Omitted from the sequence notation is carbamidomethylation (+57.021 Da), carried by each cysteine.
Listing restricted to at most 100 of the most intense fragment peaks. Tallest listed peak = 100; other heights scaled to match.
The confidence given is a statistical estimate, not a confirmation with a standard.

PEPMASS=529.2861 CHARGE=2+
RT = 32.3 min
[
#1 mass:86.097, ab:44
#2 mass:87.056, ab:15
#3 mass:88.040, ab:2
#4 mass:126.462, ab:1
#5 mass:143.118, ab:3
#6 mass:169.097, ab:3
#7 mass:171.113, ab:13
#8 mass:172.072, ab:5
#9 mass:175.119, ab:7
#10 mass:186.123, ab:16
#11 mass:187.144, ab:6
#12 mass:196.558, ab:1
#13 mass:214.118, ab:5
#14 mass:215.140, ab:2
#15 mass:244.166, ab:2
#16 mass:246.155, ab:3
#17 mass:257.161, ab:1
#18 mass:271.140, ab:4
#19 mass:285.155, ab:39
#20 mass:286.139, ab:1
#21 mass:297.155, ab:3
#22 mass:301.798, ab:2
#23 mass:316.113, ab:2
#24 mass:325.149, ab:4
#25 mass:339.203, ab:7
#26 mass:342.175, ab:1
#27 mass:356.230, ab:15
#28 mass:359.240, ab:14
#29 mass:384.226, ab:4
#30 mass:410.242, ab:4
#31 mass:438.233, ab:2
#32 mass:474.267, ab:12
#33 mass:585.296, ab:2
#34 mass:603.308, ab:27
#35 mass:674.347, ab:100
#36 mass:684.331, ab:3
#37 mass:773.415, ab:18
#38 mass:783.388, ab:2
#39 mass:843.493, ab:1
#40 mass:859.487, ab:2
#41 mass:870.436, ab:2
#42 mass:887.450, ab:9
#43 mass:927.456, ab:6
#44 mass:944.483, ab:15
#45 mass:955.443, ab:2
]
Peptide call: LGNVAEDLAR [0.99]
PTMs: none | Formula: C44H76N14O16 | Precursor error: +1.2 ppm | Bonds covered: 9 of 9 | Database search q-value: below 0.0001 | Stretches of unproven order: none
Matched peaks:
  674.347 y6
  86.097 imm L/I
  285.155 b3
  603.308 y5
  773.415 y7
  186.123 int NV-CO
  87.056 imm N
  356.230 a4
  944.483 y9
  359.240 y3
  171.113 b2
  474.267 y4
  887.450 y8
  175.119 y1
  927.456 y9-NH3
  172.072 int GN
  214.118 int NV
  271.140 int GNV
  384.226 b4
  246.155 y2
  143.118 a2
  585.296 y5-H2O
  438.233 b5-NH3
  316.113 int AED
  88.040 imm D
  870.436 y8-NH3
  342.175 int GNVA
  257.161 a3

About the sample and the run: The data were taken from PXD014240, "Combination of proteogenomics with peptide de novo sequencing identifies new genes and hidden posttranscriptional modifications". Origin (species): Sordaria macrospora. The sample: strain: R19027 (wild type); genotype: wild type; genome: PRJNA391581; material: mycelium; time: 7 days; medium: BMM liquid medium; method: trypsin digestion, pH 8. The sample was digested using trypsin.